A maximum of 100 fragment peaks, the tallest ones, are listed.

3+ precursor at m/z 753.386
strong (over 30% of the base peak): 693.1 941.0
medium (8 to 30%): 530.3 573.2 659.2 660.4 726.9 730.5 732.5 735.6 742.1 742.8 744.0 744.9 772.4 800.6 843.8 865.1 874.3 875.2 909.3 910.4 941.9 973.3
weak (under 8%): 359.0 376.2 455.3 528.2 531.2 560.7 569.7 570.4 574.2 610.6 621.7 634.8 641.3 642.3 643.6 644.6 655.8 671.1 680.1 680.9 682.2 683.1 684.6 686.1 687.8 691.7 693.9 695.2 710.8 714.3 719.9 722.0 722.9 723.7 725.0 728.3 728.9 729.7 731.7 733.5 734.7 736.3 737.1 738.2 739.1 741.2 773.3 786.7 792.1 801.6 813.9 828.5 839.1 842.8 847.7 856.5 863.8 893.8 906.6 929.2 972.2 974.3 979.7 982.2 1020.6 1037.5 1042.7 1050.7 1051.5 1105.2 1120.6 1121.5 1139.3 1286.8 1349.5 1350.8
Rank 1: (+229.16)-DLDWDVFTQHIEGAINR, confident
PTMs: a TMT 6/10/11-plex tag on the N-terminus
Chemical formula: C98[13C]4H153N26[15N]O31
Matched intensity: 30%
Protein match: Sarcosine dehydrogenase, mitochondrial (Sardh, Q99LB7)
Position in protein: 352-368
Organism: Mus musculus
Observed mass: 2257.136 Da
Stretches of unproven order: D1-D3, W4-D5, G13-R17
Explained peaks: 530.3 is y5, 659.2 is y6, 772.4 is y7, 909.3 is y8, 1037.5 is y9, 569.7 is y10^2, 693.1 is y12^2, 843.8 is y14^2, 573.2 is b3, 874.3 is b5, 973.3 is b6, 1349.5 is b9, 800.6 is b11^2, 865.1 is b12^2, 531.2 is y5+i, 574.2 is b3+i, 660.4 is y6+i, 773.3 is y7+i, 910.4 is y8+i, 974.3 is b6+i

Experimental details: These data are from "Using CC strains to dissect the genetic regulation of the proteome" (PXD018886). The sample comes from Mus musculus. The sample: material: liver; strain: Collaborative Cross inbred strains (mixed); mixed: 10 Collaborative Cross mice of both sexes plus pooled reference channel. Cleaved with trypsin. Acquisition: CID on Orbitrap Fusion Lumos. Low-resolution MS/MS; allow 0.5 m/z on fragment masses.